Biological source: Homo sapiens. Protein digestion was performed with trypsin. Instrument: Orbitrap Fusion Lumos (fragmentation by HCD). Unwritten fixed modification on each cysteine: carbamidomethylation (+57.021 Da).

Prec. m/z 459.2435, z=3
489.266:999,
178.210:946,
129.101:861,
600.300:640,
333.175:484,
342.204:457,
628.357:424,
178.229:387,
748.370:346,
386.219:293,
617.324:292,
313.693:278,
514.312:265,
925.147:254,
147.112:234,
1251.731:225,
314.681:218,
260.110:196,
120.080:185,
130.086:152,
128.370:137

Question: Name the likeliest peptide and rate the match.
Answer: KAWK(gg)MQGVGEK
P(correct): 98%

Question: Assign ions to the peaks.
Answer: 147.112 y1+ | 333.175 y3+ | 489.266 y5+ | 617.324 y6+ | 748.370 y7+ | 386.219 b3+ | 628.357 b4+ | 314.681 b4++ | 129.101 y1-H2O+ | 130.086 y1-NH3+ | 600.300 y6-NH3+